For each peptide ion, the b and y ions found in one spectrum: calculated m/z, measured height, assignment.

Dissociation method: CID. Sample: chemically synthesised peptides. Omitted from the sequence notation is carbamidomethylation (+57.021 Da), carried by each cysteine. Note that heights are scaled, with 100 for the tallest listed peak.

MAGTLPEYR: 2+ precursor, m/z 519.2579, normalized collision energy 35
• 175.119 | 6 [y1]
• 203.085 | 11 [b2]
• 260.106 | 3 [b3]
• 338.182 | 7 [y2]
• 339.184 | 1 [y5++]
• 361.154 | 12 [b4]
• 418.219 | 3 [y7++]
• 453.738 | 3 [y8++]
• 474.238 | 33 [b5]
• 564.278 | 100 [y4]
• 677.362 | 32 [y5]
• 700.333 | 3 [b7]
• 778.409 | 6 [y6]
• 835.431 | 52 [y7]
• 906.468 | 11 [y8]

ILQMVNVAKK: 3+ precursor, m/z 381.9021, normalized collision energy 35
• 147.113 | 1 [y1]
• 227.175 | 23 [b2]
• 280.182 | 2 [y5++]
• 329.716 | 3 [y6++]
• 346.245 | 4 [y3]
• 355.234 | 5 [b3]
• 395.236 | 16 [y7++]
• 445.313 | 2 [y4]
• 459.265 | 100 [y8++]
• 486.274 | 3 [b4]
• 499.297 | 10 [b9++]
• 515.807 | 40 [y9++]
• 559.356 | 4 [y5]
• 658.425 | 1 [y6]
• 699.386 | 1 [b6]

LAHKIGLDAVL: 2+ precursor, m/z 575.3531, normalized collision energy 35
• 231.170 | 1 [y2]
• 322.187 | 4 [b3]
• 417.234 | 3 [y4]
• 424.753 | 5 [b8++]
• 450.282 | 2 [b4]
• 460.272 | 16 [b9++]
• 483.293 | 34 [y9++]
• 509.806 | 100 [b10++]
• 518.811 | 6 [y10++]
• 563.366 | 4 [b5]
• 620.388 | 1 [b6]
• 700.424 | 3 [y7]
• 733.472 | 7 [b7]
• 828.519 | 5 [y8]
• 848.499 | 5 [b8]
• 919.536 | 6 [b9]
• 965.578 | 2 [y9]
• 1018.604 | 2 [b10]

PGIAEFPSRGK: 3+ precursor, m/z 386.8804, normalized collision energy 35
• 155.081 | 8 [b2]
• 268.166 | 7 [b3]
• 272.664 | 70 [y5++]
• 339.203 | 7 [b4]
• 346.198 | 100 [y6++]
• 410.719 | 3 [y7++]
• 446.238 | 23 [y8++]
• 447.267 | 18 [y4]
• 468.245 | 69 [b5]
• 478.253 | 2 [b9++]
• 502.780 | 16 [y9++]
• 506.764 | 2 [b10++]
• 531.291 | 42 [y10++]
• 544.320 | 68 [y5]
• 615.314 | 13 [b6]
• 691.389 | 3 [y6]
• 820.431 | 1 [y7]

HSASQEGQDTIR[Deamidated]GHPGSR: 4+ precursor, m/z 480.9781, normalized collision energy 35
• 175.119 | 2 [y1]
• 208.616 | 2 [y4++]
• 225.098 | 2 [b2]
• 256.117 | 6 [b5++]
• 262.151 | 1 [y2]
• 294.163 | 1 [y8+++]
• 296.135 | 5 [b3]
• 305.656 | 11 [y6++]
• 319.172 | 1 [y3]
• 320.638 | 34 [b6++]
• 327.846 | 8 [y9+++]
• 349.149 | 51 [b7++]
• 366.188 | 9 [y10+++]
• 383.167 | 12 [b4]
• 384.199 | 30 [y7++]
• 408.874 | 24 [y11+++]
• 413.178 | 44 [b8++]
• 416.225 | 11 [y4]
• 427.881 | 45 [y12+++]
• 440.741 | 52 [y8++]
• 470.691 | 63 [b9++]
• 491.265 | 56 [y9++]
• 502.562 | 2 [b14+++]
• 511.226 | 31 [b5]
• 513.582 | 9 [y14+++]
• 521.215 | 25 [b10++]
• 542.592 | 2 [y15+++]
• 548.778 | 100 [y10++]
• 553.284 | 2 [y5]
• 566.271 | 2 [y16+++]
• 577.757 | 6 [b11++]
• 582.931 | 3 [b17+++]
• 595.282 | 3 [y17+++]
• 610.306 | 3 [y6]
• 612.808 | 31 [y11++]
• 640.269 | 42 [b6]
• 641.318 | 75 [y12++]
• 656.300 | 2 [b12++]
• 684.811 | 2 [b13++]
• 697.290 | 23 [b7]
• 705.840 | 18 [y13++]
• 767.391 | 1 [y7]
• 825.349 | 5 [b8]
• 1041.423 | 1 [b10]

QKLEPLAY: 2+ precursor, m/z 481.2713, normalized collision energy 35
• 182.081 | 68 [y1]
• 253.118 | 38 [y2]
• 355.216 | 2 [b6++]
• 366.202 | 2 [y3]
• 370.245 | 4 [b3]
• 390.734 | 65 [b7++]
• 417.242 | 2 [y7++]
• 463.255 | 100 [y4]
• 499.287 | 32 [b4]
• 592.298 | 4 [y5]
• 705.382 | 6 [y6]
• 709.424 | 29 [b6]
• 780.461 | 72 [b7]

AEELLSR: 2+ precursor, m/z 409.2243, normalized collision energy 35
• 175.119 | 5 [y1]
• 201.087 | 48 [b2]
• 244.663 | 1 [y4++]
• 262.151 | 26 [y2]
• 309.184 | 2 [y5++]
• 330.130 | 17 [b3]
• 373.706 | 5 [y6++]
• 375.235 | 33 [y3]
• 443.214 | 15 [b4]
• 488.319 | 31 [y4]
• 556.298 | 17 [b5]
• 617.362 | 100 [y5]
• 643.330 | 2 [b6]

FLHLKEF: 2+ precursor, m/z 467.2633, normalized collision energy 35
• 166.086 | 6 [y1]
• 261.160 | 10 [b2]
• 295.129 | 3 [y2]
• 337.187 | 100 [y5++]
• 384.724 | 14 [b6++]
• 393.729 | 12 [y6++]
• 398.219 | 23 [b3]
• 423.224 | 9 [y3]
• 511.303 | 9 [b4]
• 536.308 | 20 [y4]
• 639.398 | 6 [b5]
• 673.367 | 52 [y5]
• 768.440 | 6 [b6]
• 786.451 | 5 [y6]

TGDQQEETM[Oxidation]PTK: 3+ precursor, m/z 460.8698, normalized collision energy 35
• 274.103 | 8 [b3]
• 297.152 | 8 [y5++]
• 345.213 | 50 [y3]
• 361.673 | 12 [y6++]
• 402.162 | 38 [b4]
• 426.194 | 33 [y7++]
• 490.224 | 17 [y8++]
• 492.249 | 12 [y4]
• 530.221 | 38 [b5]
• 593.296 | 100 [y5]
• 611.766 | 17 [y10++]
• 659.263 | 25 [b6]
• 722.339 | 62 [y6]
• 788.306 | 4 [b7]
• 851.382 | 17 [y7]
• 889.353 | 8 [b8]